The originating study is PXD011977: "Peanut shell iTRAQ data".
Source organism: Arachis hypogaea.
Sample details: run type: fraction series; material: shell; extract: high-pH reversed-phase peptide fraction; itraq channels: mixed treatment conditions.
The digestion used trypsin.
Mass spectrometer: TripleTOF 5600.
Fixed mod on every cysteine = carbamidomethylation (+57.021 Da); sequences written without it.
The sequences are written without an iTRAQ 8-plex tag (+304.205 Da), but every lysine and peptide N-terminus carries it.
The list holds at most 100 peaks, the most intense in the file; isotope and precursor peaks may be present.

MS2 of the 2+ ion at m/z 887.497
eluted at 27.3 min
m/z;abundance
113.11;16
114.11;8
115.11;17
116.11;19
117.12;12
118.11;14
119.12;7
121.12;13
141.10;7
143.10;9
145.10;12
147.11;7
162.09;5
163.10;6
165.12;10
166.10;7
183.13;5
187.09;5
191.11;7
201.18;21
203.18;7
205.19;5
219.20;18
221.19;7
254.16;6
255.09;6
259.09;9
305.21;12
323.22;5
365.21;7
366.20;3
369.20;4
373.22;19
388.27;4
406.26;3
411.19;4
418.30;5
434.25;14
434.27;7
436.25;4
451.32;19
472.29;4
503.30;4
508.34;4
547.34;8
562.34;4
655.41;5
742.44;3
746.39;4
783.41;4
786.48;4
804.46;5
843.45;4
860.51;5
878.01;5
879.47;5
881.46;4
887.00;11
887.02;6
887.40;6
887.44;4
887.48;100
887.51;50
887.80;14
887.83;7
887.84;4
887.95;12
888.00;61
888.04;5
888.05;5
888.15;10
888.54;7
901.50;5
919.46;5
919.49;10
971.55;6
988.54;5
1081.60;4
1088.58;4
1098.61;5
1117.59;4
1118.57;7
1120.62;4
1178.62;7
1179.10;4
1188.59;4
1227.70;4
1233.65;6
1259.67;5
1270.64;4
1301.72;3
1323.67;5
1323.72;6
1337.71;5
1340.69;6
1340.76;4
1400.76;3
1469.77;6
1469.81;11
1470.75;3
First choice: EIEQDLSGFK
Certainty: high
Modifications: only the fixed ones
Formula: C65[13C]14H128N18[15N]2O25
Theoretical neutral mass: 1772.9770 Da
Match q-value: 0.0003
Precursor neutral mass: 1772.979 Da
Residues whose order the peaks leave open: Q4-D5, G8-F9
Fragment annotation: reporter 113.11 | reporter 114.11 | reporter 115.11 | reporter 116.11 | reporter 117.12 | reporter 118.11 | reporter 119.12 | cleaved tag 305.21 | a1+ 406.26 | b1+ 434.25 | y1+ 451.32 | b2+ 547.34 | y3+ 655.41 | y4+ 742.44 | b5+ 919.46 | y7-NH3+ 1081.60 | y7+ 1098.61 | b9+ 1323.67 | y9-NH3+ 1323.72 | y9+ 1340.76